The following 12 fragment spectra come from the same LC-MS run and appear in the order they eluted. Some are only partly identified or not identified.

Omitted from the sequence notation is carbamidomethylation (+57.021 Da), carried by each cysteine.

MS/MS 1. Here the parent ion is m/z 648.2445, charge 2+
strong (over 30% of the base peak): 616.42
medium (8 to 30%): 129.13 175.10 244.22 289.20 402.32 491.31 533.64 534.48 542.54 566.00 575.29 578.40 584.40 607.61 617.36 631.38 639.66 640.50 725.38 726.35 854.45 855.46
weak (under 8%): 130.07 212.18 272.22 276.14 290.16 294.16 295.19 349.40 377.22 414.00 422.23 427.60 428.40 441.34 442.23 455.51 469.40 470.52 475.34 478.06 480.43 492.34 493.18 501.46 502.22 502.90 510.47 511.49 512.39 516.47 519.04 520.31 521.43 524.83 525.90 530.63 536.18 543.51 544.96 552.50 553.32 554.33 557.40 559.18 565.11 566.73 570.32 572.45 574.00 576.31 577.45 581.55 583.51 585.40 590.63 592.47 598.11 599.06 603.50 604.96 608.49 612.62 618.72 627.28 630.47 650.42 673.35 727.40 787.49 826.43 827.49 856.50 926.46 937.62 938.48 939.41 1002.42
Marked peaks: no assignments
Assignment: unidentified
Measured neutral mass: 1294.474 Da

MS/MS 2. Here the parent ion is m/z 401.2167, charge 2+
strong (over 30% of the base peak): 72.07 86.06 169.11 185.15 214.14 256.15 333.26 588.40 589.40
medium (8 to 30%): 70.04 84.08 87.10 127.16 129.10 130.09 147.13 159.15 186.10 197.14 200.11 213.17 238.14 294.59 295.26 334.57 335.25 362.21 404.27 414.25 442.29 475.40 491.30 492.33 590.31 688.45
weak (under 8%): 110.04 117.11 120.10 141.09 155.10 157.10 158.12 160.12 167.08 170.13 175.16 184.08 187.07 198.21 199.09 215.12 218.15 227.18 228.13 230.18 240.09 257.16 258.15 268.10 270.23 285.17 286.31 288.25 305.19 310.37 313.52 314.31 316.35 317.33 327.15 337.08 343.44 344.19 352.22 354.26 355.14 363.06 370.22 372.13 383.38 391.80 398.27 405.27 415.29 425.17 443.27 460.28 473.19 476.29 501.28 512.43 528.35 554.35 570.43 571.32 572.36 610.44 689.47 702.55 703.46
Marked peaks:
147.13 y1 +K
333.26 y2 +W
404.27 y3 +A
491.30 y4 +S
588.40 y5 +P
214.14 b2 +VN
398.27 b4 +PS
129.10 y1-H2O
571.32 y5-NH3
197.14 b2-NH3
70.04 P immonium
159.15 W immonium
405.27 y3 M+1
492.33 y4 M+1
Assignment: VNPSAWK (very likely, 95%)
Elemental formula: C37H56N10O10 | Calculated monoisotopic mass: 800.4181 Da | Bonds covered: 5 of 6 | Measured neutral mass: 800.419 Da

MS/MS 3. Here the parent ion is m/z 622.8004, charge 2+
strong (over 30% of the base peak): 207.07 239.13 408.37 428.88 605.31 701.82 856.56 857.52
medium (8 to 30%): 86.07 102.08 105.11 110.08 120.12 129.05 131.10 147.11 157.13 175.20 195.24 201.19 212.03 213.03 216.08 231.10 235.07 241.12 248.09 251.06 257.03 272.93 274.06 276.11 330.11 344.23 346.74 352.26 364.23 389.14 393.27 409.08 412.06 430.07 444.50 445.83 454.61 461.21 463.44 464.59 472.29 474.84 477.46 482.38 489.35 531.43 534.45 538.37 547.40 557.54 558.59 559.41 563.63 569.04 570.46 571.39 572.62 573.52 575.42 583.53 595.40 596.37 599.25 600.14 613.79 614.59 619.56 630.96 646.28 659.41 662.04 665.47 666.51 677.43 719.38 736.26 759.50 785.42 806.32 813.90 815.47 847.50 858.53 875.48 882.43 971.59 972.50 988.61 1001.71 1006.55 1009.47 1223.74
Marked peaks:
175.20 y1 +R
575.42 y5
759.50 y7 +PS
856.56 y8 +P
428.88 y8^2+
389.14 b3 +ICD
583.53 b5 +PP
157.13 y1-H2O
882.43 b8-H2O
274.06 b2 or y2
971.59 y9 or b9
613.79 p-H2O^2+
857.52 y8 M+1
Assignment: ICDPPSETAVR (very likely, 95%)
Elemental formula: C51H85N15O19S | Calculated monoisotopic mass: 1243.5867 Da | Bonds covered: 5 of 10 | Measured neutral mass: 1243.586 Da

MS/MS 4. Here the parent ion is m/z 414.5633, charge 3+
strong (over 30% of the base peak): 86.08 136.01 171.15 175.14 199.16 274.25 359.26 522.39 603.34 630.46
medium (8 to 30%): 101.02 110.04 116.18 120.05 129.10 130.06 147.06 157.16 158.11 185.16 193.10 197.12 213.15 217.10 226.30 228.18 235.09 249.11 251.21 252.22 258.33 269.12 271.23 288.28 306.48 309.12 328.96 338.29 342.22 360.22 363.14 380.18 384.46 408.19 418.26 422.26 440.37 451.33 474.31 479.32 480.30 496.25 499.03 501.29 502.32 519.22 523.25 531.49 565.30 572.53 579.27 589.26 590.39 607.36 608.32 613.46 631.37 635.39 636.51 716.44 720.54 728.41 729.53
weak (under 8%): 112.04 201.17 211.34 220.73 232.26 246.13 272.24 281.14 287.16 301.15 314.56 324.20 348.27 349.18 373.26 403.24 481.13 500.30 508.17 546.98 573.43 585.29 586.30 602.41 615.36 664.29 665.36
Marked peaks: no assignments
Assignment: unknown
Measured neutral mass: 1240.668 Da

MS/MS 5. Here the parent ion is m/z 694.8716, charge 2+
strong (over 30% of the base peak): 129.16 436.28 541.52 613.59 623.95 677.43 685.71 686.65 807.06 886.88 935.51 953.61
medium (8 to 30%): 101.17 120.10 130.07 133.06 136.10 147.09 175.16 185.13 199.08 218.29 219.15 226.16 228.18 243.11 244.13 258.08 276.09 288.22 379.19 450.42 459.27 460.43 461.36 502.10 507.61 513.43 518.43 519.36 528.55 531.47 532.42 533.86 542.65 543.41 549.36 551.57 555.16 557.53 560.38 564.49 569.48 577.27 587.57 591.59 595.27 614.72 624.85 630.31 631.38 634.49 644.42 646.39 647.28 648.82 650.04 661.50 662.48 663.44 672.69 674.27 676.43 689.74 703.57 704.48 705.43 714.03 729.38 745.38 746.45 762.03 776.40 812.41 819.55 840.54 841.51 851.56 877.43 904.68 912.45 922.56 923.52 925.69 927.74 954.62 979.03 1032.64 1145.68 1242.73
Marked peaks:
147.09 y1 +K
276.09 y2 +E
436.28 y3 +C
549.36 y4 +I
745.38 y6 +PV
613.59 y10^2+
531.47 b4
644.42 b5 +I
840.54 b7 +PV
953.61 b8 +I
1242.73 b10 +CE
129.16 y1-H2O
243.11 b2-H2O
935.51 b8-H2O
685.71 p-H2O^2+
954.62 b8 M+1
Assignment: YPNRIPVICEK (near certain, 99%)
Elemental formula: C62H101N17O17S | Calculated monoisotopic mass: 1387.7282 Da | Bonds covered: 7 of 10 | Measured neutral mass: 1387.729 Da

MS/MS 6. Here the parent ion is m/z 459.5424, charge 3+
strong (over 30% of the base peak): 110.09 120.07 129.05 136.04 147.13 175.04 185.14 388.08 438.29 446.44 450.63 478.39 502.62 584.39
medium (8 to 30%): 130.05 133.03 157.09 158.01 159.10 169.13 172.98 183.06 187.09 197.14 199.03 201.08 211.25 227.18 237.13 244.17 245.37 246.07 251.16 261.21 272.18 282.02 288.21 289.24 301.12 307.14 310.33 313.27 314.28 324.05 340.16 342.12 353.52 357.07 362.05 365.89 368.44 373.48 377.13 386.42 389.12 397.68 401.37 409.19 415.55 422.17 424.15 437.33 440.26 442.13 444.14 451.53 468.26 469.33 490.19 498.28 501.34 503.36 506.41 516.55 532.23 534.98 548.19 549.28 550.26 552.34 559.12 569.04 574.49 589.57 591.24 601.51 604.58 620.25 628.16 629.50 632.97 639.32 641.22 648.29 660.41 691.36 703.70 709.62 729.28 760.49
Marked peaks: no assignments
Assignment: no peptide assigned
Measured neutral mass: 1375.605 Da

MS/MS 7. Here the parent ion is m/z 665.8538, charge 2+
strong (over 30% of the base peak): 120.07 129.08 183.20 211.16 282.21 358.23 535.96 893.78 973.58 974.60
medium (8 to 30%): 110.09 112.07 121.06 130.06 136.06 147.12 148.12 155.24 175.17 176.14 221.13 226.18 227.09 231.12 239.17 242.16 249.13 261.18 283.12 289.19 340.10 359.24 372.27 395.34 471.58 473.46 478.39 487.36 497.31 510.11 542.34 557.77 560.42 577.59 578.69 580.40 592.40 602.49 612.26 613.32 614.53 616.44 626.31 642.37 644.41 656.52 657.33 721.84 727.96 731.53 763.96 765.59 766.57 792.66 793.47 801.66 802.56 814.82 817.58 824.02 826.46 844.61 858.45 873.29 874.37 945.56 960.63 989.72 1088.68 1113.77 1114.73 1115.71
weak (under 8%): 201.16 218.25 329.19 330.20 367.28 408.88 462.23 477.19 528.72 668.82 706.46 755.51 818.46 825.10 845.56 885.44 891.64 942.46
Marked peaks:
261.18 y2 +LE
358.23 y3 +P
487.36 y4 +E
497.31 b4
644.41 b5 +F
731.53 b6 +S
844.61 b7 +L
973.58 b8 +E
535.96 b9^2+ +P
626.31 b5-H2O
826.46 b7-H2O
129.08 a1
120.07 F immonium
359.24 y3 M+1
845.56 b7 M+1
974.60 b8 M+1
Assignment: RKPDFSLEPLE (very likely, 85%)
Elemental formula: C60H95N15O19 | Calculated monoisotopic mass: 1329.6929 Da | Bonds covered: 6 of 10 | Measured neutral mass: 1329.693 Da

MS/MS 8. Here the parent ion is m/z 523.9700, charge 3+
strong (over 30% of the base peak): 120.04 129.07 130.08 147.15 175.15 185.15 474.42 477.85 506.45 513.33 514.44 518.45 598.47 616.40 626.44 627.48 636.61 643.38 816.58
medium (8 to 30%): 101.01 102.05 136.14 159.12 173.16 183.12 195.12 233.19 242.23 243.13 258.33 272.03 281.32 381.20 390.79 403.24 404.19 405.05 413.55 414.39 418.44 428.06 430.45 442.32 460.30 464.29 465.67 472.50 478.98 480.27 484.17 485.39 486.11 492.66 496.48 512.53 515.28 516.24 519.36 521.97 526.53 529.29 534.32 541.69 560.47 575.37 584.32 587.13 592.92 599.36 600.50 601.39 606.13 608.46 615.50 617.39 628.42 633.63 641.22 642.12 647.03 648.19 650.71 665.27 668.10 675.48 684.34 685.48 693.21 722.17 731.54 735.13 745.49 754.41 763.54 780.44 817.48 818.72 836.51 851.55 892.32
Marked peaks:
147.15 y1 +K
430.45 y4 +GLL
616.40 y6 +GE
745.49 y7 +E
816.58 y8 +A
442.32 b4
513.33 b5 +A
626.44 b6 +L
754.41 b7 +K
413.55 b8^2+ +A
477.85 b9^2+ +E
506.45 b10^2+ +G
129.07 y1-H2O
242.23 y2-H2O
627.48 b6 M+1
817.48 y8 M+1
Assignment: DRLGALKAEGEGLLK (near certain, 99%)
Elemental formula: C68H120N20O22 | Calculated monoisotopic mass: 1568.8886 Da | Bonds covered: 9 of 14 | Measured neutral mass: 1568.888 Da

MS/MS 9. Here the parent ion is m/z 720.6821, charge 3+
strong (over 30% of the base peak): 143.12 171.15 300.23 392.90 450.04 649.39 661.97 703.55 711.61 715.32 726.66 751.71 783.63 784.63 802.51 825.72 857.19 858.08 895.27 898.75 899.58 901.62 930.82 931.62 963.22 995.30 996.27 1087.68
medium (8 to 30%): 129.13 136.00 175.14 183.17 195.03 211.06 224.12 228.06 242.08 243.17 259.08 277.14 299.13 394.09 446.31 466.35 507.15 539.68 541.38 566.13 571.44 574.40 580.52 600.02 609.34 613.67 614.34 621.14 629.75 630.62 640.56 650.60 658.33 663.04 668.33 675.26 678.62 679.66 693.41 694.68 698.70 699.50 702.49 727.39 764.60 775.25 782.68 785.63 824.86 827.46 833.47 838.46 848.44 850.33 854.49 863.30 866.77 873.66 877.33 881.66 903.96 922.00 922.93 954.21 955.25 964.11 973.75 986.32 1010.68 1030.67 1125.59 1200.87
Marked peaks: no assignments
Assignment: none found
Measured neutral mass: 2159.024 Da

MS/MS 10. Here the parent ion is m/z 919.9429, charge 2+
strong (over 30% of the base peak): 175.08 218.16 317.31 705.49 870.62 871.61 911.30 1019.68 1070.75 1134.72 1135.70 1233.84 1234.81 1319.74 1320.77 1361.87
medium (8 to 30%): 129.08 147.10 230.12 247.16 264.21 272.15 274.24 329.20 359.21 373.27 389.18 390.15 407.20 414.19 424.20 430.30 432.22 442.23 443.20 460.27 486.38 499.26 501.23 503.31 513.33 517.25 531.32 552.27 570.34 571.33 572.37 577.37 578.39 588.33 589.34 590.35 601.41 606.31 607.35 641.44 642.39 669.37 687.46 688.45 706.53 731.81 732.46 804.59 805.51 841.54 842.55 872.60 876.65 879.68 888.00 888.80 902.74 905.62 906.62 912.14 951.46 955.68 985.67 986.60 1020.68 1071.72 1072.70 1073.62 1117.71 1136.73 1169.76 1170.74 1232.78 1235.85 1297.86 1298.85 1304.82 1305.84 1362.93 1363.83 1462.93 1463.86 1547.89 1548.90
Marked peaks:
175.08 y1 +R
373.27 y3 +VV
486.38 y4 +I
601.41 y5 +D
870.62 y8 +PAT
985.67 y9 +D
1072.70 y10 +S
1232.78 y11 +C
1319.74 y12 +S
1547.89 y14 +DL
407.20 b3 +QYD
389.18 b3-H2O
503.31 b4-NH3
951.46 b8-H2O
264.21 a2
274.24 y2 or b2-H2O
911.30 p-H2O^2+
871.61 y8 M+1
986.60 y9 M+1
1073.62 y10 M+1
1320.77 y12 M+1
Assignment: QYDLSCSDPATDIVVR (very likely, 90%)
Elemental formula: C77H123N21O29S | Calculated monoisotopic mass: 1837.8516 Da | Bonds covered: 11 of 15 | Measured neutral mass: 1837.871 Da

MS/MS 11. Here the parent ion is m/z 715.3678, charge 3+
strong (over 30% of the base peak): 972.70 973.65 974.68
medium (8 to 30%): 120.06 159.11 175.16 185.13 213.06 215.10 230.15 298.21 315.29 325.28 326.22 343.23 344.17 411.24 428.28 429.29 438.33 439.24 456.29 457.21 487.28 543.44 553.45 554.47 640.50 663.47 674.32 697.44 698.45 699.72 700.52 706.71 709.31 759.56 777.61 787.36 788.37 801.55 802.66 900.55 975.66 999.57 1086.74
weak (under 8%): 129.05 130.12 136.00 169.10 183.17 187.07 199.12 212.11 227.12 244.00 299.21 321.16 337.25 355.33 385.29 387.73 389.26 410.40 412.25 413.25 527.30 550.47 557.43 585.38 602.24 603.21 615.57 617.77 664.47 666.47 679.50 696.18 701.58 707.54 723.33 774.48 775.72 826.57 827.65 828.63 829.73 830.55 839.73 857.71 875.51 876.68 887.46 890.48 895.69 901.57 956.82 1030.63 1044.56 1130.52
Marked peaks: no assignments
Assignment: none found
Measured neutral mass: 2143.082 Da

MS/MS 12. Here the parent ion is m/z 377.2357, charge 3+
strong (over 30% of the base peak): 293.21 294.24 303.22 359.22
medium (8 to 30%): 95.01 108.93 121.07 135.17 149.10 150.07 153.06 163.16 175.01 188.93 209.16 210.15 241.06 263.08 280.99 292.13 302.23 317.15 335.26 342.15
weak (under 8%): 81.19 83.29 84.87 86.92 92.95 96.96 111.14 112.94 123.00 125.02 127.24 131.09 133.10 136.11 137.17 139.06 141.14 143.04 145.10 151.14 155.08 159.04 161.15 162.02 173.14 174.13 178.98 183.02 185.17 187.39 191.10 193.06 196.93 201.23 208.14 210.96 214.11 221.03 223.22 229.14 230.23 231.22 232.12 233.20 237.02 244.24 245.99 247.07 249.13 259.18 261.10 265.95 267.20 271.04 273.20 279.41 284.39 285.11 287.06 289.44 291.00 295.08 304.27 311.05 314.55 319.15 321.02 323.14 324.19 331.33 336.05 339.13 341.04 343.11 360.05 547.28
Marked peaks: no assignments
Assignment: unidentified
Measured neutral mass: 1128.685 Da

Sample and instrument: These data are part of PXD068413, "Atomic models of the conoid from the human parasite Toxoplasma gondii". Organism(s): Toxoplasma gondii. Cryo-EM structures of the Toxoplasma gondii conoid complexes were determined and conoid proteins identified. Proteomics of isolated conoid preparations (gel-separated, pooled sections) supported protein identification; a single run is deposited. Proteolytic enzyme: trypsin. Instrument for these spectra: Orbitrap Eclipse. Low-resolution MS/MS; allow 0.5 m/z on fragment masses.